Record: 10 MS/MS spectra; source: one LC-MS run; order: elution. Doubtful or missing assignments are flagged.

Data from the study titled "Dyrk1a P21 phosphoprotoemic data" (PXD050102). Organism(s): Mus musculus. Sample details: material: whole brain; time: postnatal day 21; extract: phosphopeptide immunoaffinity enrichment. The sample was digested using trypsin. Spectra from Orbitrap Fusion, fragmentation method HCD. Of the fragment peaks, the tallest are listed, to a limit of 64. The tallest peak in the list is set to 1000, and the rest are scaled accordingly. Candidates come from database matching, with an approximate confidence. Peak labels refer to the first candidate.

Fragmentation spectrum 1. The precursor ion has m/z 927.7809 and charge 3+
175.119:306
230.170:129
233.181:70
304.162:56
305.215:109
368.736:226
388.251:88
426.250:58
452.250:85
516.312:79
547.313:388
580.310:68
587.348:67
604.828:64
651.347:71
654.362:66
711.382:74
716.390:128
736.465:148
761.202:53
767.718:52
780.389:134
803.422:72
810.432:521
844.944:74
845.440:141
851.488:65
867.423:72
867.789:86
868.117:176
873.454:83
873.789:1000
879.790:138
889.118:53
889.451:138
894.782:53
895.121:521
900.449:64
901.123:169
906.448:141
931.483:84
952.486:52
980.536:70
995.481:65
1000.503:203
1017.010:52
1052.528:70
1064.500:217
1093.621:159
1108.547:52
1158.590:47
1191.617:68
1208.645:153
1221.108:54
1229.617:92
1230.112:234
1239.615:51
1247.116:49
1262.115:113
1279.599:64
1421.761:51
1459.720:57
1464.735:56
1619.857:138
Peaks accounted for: 175.119 is y1; 304.162 is y2; 736.465 is y3; 368.736 is y3 2+; 851.488 is y4; 426.250 is y4 2+; 980.536 is y5; 1093.621 is y6; 547.313 is y6 2+; 1208.645 is y7; 604.828 is y7 2+; 654.362 is y8 2+; 1421.761 is y9; 711.382 is y9 2+; 1619.857 is y11; 810.432 is y11 2+; 452.250 is b1; 580.310 is b2; 651.347 is b3; 780.389 is b4; 867.423 is b5; 995.481 is b6; 1191.617 is y7-NH3; 844.944 is y12-H3PO4 2+; 952.486 is y14-H3PO4 2+; 1017.010 is y15-H3PO4 2+; 1052.528 is y16-H3PO4 2+; 516.312 is b2-CH4SO; 587.348 is b3-CH4SO; 716.390 is b4-CH4SO; 803.422 is b5-CH4SO; 931.483 is b6-CH4SO; 1064.500 is b7-H3PO4; 895.121 is precursor-H3PO4 3+; 906.448 is precursor-CH4SO 3+; 305.215 is cleaved tag; 845.440 is y12-H3PO4 2+ M+1
Leading candidate: [TMTpro]-M[Oxidation]QAESQS[Phospho]PTNVDLEDK[TMTpro]ER (99%)
Mods: a TMTpro tag on the N-terminus, oxidation on M1, phosphorylation on S7 and a TMTpro tag on K16
Calculated mass: 2780.3185 Da
Bond coverage: 16 of 17
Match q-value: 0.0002
From protein: 182 kDa tankyrase-1-binding protein (Tnks1bp1, P58871)

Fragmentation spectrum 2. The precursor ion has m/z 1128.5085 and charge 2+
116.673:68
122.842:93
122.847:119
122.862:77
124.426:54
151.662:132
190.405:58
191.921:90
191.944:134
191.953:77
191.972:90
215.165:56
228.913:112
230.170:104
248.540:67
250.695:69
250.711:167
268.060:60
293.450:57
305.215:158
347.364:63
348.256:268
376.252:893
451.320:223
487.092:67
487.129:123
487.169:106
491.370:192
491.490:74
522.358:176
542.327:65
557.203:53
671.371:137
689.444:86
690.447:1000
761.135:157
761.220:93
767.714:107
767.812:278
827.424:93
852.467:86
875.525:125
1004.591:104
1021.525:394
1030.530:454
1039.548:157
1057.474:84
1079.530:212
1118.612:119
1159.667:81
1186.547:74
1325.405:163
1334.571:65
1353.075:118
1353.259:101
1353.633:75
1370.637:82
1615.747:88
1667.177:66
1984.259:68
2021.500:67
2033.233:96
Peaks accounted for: 451.320 is y1; 522.358 is y2; 690.447 is y4; 875.525 is y6; 1118.612 is y8; 376.252 is b1; 542.327 is b3-H3PO4; 671.371 is b4-H3PO4; 348.256 is a1; 305.215 is cleaved tag
Leading candidate: [TMTpro]-APS[Phospho]ES[Phospho]SDDQGQPAAK[TMTpro] (45%) / [TMTpro]-APS[Phospho]ESS[Phospho]DDQGQPAAK[TMTpro] (45%) / [TMTpro]-APSES[Phospho]S[Phospho]DDQGQPAAK[TMTpro] (5%)
From protein: Protein turtle homolog B (Igsf9b, E9PZ19)

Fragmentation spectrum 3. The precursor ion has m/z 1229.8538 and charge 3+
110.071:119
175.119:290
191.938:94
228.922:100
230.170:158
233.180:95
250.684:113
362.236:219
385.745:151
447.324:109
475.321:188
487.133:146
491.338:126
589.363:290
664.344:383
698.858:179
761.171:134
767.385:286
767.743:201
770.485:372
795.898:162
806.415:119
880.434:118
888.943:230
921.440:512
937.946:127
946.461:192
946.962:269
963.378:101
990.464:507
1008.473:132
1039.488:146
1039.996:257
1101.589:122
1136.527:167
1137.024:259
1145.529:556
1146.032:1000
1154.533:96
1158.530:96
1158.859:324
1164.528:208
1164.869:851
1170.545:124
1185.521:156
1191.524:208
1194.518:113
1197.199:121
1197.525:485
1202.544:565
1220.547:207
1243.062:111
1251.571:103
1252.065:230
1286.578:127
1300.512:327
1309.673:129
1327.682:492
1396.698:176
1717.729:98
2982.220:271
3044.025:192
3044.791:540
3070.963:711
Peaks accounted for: 175.119 is y1; 770.485 is y3; 385.745 is y3 2+; 1101.589 is y6; 1327.682 is y8; 664.344 is y8 2+; 1194.518 is y18 2+; 362.236 is b1; 475.321 is b2; 589.363 is b3; 806.415 is b5; 921.440 is b6; 1300.512 is b9; 1309.673 is y8-H2O; 1396.698 is y9-H3PO4; 698.858 is y9-H3PO4 2+; 767.385 is y10-H3PO4 2+; 795.898 is y11-H3PO4 2+; 888.943 is y13-H3PO4 2+; 946.461 is y14-H3PO4 2+; 1039.488 is y16-H3PO4 2+; 1145.529 is y18-H3PO4 2+; 1185.521 is y18-H2O 2+; 1251.571 is y20-H3PO4 2+; 990.464 is b7-H3PO4; 1202.544 is b9-H3PO4; 447.324 is a2; 1197.199 is precursor-H3PO4 3+; 110.071 is H immonium; 946.962 is y14-H3PO4 2+ M+1; 1039.996 is y16-H3PO4 2+ M+1; 1146.032 is y18-H3PO4 2+ M+1; 1197.525 is precursor-H3PO4 3+ M+1; 1252.065 is y20-H3PO4 2+ M+1
Leading candidate: [TMTpro]-GLNGC[Carbamidomethyl]DS[Phospho]PDPDADDSVGHS[Phospho]PESEDK[TMTpro]YR (99%)
Mods: a TMTpro tag on the N-terminus, carbamidomethylation on C5, phosphorylation on S7, phosphorylation on S19 and a TMTpro tag on K25
Calculated mass: 3686.5366 Da
Bond coverage: 10 of 26
From protein: Myocyte-specific enhancer factor 2C (Mef2c, Q8CFN5)

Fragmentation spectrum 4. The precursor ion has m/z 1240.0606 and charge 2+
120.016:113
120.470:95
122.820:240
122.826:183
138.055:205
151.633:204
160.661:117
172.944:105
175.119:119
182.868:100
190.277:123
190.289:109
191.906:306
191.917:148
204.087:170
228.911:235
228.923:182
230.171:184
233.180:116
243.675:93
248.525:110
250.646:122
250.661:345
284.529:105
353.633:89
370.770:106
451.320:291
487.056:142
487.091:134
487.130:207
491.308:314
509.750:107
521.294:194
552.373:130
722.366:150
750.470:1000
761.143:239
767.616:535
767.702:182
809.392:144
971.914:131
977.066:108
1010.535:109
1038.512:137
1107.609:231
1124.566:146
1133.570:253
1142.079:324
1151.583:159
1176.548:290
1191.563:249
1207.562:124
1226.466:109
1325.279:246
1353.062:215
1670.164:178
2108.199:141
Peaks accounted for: 451.320 is y1; 552.373 is y2; 750.470 is y4; 1010.535 is y6; 1107.609 is y7; 521.294 is b2; 722.366 is b4; 809.392 is b5; 1038.512 is b7
Leading candidate: [TMTpro]-SENSSTQS[Phospho]S[Phospho]PEMPTTK[TMTpro] (75%) / [TMTpro]-SENSST[Phospho]QSS[Phospho]PEMPTTK[TMTpro] (15%)
From protein: Rap1 GTPase-activating protein 1 (Rap1gap, A2ALS5)

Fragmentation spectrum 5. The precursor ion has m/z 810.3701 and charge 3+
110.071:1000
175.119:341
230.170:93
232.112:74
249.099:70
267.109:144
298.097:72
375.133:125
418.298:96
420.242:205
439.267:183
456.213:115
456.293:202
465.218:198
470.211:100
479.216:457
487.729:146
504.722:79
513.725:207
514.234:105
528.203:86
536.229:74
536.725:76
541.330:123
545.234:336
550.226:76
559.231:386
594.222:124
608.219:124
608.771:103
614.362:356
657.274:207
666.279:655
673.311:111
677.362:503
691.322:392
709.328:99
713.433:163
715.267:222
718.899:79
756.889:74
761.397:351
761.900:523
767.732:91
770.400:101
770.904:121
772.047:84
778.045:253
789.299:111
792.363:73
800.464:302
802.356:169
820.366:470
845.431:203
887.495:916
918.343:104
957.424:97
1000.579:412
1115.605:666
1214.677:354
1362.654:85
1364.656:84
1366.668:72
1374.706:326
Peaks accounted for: 175.119 is y1; 456.293 is y4; 614.362 is y6; 713.433 is y7; 800.464 is y8; 887.495 is y9; 1000.579 is y10; 1115.605 is y11; 1214.677 is y12; 1374.706 is y13; 420.242 is b1; 789.299 is b4; 918.343 is b5; 528.203 is b6 2+; 608.219 is b7 2+; 715.267 is b9 2+; 439.267 is y4-NH3; 691.322 is b4-H3PO4; 820.366 is b5-H3PO4; 957.424 is b6-H3PO4; 479.216 is b6-H3PO4 2+; 559.231 is b7-H3PO4 2+; 608.771 is b8-H3PO4 2+; 666.279 is b9-H3PO4 2+; 249.099 is internal-EH-H2O; 267.109 is internal-EH; 298.097 is internal-HC[Carbamidomethyl]; 375.133 is internal-C[Carbamidomethyl]VD; 110.071 is H immonium
Leading candidate: [TMTpro]-DS[Phospho]SDEHC[Carbamidomethyl]VDISSVGTPLAR (60%) / [TMTpro]-DSS[Phospho]DEHC[Carbamidomethyl]VDISSVGTPLAR (40%)
From protein: Voltage-dependent R-type calcium channel subunit alpha-1E (Cacna1e, Q61290)

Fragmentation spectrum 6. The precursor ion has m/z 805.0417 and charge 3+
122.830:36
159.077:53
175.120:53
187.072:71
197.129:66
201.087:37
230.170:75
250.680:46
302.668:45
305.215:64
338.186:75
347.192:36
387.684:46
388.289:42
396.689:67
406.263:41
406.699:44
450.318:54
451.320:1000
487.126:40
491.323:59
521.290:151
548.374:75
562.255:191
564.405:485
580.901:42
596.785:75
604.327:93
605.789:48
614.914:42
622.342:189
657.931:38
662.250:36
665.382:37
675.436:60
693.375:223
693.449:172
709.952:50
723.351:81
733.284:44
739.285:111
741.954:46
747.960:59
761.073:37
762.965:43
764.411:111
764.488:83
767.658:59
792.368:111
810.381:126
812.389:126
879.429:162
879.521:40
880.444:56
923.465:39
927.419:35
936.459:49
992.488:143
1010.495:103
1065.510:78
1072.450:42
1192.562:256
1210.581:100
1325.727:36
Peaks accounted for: 175.120 is y1; 812.389 is y6; 406.699 is y6 2+; 927.419 is y7; 723.351 is b4; 810.381 is b5; 923.465 is b6; 1010.495 is b7; 1192.562 is y10-H3PO4; 596.785 is y10-H3PO4 2+; 792.368 is b5-H2O; 992.488 is b7-H2O; 305.215 is cleaved tag
Leading candidate: [TMTpro]-DSDTSISIPS[Phospho]VDHEELER (70%) / [TMTpro]-DSDTSIS[Phospho]IPSVDHEELER (20%)

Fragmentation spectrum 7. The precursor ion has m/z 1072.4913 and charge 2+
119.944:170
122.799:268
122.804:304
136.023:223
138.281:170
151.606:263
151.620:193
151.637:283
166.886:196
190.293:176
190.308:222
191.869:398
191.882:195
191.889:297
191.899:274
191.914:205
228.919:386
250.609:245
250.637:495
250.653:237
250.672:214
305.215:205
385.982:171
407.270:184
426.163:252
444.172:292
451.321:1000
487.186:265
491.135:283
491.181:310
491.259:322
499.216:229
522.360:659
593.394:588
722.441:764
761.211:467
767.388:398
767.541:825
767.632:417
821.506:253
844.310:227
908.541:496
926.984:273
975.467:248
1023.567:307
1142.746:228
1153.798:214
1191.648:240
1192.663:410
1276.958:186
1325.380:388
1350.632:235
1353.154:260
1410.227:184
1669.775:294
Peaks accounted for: 451.321 is y1; 522.360 is y2; 593.394 is y3; 722.441 is y4; 821.506 is y5; 908.541 is y6; 1023.567 is y7; 1191.648 is y9; 444.172 is b4; 426.163 is b4-H2O; 305.215 is cleaved tag
Leading candidate: [Acetyl]-AENSLS[Phospho]DGGPADSVEAAK[TMTpro] (85%) / [Acetyl]-AENS[Phospho]LSDGGPADSVEAAK[TMTpro] (10%)
Mods: acetylation on the N-terminus, phosphorylation on S6 and a TMTpro tag on K18
Calculated mass: 2142.9643 Da
Bond coverage: 9 of 17
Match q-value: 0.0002
From protein: Nucleosome assembly protein 1-like 4 (Nap1l4, Q78ZA7)

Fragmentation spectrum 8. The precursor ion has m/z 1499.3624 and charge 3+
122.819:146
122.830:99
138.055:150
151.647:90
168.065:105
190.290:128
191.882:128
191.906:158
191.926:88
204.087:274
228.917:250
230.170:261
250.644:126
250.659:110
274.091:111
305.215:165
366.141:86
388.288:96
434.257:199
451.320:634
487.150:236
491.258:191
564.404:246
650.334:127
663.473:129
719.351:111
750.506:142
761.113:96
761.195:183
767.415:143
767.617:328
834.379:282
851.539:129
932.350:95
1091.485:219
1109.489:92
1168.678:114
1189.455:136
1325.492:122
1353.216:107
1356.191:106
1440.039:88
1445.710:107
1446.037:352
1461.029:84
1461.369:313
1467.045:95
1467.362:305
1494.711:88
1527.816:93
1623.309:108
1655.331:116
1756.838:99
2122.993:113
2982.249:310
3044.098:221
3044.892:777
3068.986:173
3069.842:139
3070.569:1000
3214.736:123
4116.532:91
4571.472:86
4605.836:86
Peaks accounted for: 451.320 is y1; 564.404 is y2; 663.473 is y3; 750.506 is y4; 851.539 is y5; 1168.678 is y8; 1527.816 is y11; 434.257 is b1; 650.334 is b3; 932.350 is b5; 1189.455 is b7; 719.351 is b4-H3PO4; 834.379 is b5-H3PO4; 1091.485 is b7-H3PO4; 305.215 is cleaved tag
Leading candidate: [TMTpro]-ESES[Phospho]DQEPEEEIGM[Oxidation]TSEK[TMTpro]NDETESTETSVLK[TMTpro] (85%) / none of these (15%)
Mods: a TMTpro tag on the N-terminus, phosphorylation on S4, oxidation on M14, a TMTpro tag on K18 and a TMTpro tag on K31
Calculated mass: 4495.0666 Da
Bond coverage: 11 of 30
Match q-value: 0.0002
From protein: Ankyrin-2 (Ank2, Q8C8R3)

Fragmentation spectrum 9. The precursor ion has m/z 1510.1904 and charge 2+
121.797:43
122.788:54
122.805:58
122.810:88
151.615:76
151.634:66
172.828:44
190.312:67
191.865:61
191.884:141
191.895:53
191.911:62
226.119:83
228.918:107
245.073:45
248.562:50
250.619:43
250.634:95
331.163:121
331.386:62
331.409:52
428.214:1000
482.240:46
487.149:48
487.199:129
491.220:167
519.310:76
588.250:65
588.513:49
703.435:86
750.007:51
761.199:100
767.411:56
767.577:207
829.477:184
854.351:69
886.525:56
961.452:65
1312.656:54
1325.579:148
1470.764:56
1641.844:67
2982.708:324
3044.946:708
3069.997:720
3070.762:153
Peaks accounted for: 331.163 is y4; 428.214 is y5; 588.250 is y6; 519.310 is b2; 703.435 is b4; 829.477 is b6-H3PO4; 1312.656 is b10-H3PO4; 1470.764 is b12-H3PO4; 226.119 is internal-PGA; 482.240 is internal-PQQQ
Leading candidate: [TMTpro]-VDLAGS[Phospho]PEQEASGLPDPQQQC[Carbamidomethyl]PPGAS (65%) / [TMTpro]-VDLAGSPEQEAS[Phospho]GLPDPQQQC[Carbamidomethyl]PPGAS (20%)
From protein: G-protein-signaling modulator 1 (Gpsm1, Q6IR34)

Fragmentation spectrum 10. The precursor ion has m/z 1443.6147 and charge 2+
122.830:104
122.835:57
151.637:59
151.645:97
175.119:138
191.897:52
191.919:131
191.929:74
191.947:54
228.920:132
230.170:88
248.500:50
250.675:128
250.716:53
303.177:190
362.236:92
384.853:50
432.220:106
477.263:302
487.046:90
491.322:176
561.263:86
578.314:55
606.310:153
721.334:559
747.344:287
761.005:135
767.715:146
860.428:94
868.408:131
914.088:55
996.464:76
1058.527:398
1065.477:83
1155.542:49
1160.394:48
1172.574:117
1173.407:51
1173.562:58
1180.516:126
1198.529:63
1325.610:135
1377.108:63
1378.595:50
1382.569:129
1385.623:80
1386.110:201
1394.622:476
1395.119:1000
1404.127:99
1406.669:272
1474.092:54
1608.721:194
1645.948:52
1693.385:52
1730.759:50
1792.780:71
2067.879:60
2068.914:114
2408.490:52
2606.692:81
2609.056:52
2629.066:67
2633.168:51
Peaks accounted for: 175.119 is y1; 303.177 is y2; 432.220 is y3; 561.263 is y4; 747.344 is y5; 860.428 is y6; 1058.527 is y8; 1172.574 is y9; 1406.669 is y11; 1608.721 is y13; 362.236 is b1; 477.263 is b2; 606.310 is b3; 721.334 is b4; 868.408 is b5; 996.464 is b6; 1155.542 is y9-NH3; 1792.780 is y15-H3PO4; 1065.477 is b7-H3PO4; 1180.516 is b8-H3PO4; 1382.569 is b10-H3PO4; 578.314 is a3; 1394.622 is precursor-H3PO4 2+; 1395.119 is precursor-H3PO4 2+ M+1
Leading candidate: [TMTpro]-GDEDFQS[Phospho]DSDSFNPTLWEEQR (80%) / [TMTpro]-GDEDFQSDS[Phospho]DSFNPTLWEEQR (15%)
From protein: Leucine-rich repeat-containing protein 7 (Lrrc7, Q80TE7)